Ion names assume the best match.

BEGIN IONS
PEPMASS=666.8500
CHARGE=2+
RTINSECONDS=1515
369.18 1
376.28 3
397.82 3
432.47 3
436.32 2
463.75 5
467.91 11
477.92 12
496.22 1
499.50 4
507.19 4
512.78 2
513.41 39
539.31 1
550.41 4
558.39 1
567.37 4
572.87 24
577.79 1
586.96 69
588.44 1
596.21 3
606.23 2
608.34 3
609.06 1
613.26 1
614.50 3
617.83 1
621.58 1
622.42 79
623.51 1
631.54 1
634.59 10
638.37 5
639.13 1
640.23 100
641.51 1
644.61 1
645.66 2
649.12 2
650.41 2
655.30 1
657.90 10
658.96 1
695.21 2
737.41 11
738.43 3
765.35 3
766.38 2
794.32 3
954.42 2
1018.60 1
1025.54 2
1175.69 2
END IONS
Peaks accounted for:
596.21,y6
567.37,b3 +(+229.16)-LSH
638.37,b4 +A
737.41,b5 +V
794.32,b6 +G
397.82,b6²⁺
954.42,b7 +C(+57.02)
477.92,b7²⁺
1025.54,b8 +A
513.41,b8²⁺
586.96,b9²⁺ +F
622.42,b10²⁺ +A
657.90,p-H2O²⁺
738.43,b5 isotope
Likeliest peptide: (+229.16)-LSHAVGC(+57.02)AFAA, 99%
Mods: a TMT 6/10/11-plex tag on the N-terminus and carbamidomethylation on C7 | Chemical formula: C56[13C]4H94N15[15N]O16S | Calculated monoisotopic mass: 1331.6859 Da | Error: -0.3 ppm | Explained intensity: 54% | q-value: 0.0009 | Peptide ends: one end was not made by the enzyme | Residues the ladder does not order: L1-H3

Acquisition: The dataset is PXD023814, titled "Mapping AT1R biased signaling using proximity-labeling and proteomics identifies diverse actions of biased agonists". Source organism: Homo sapiens. Recorded for this sample: material: cells (streptavidin-enriched proximity-labeled proteins); genotype: doxycycline-inducible AT1R-APEX overexpression; extract: biotin-streptavidin enrichment; method: TMT multiplexed labeling, Orbitrap. The digesting enzyme was trypsin. The data were collected using CID fragmentation. MS2 resolution: low (0.5 m/z tolerance).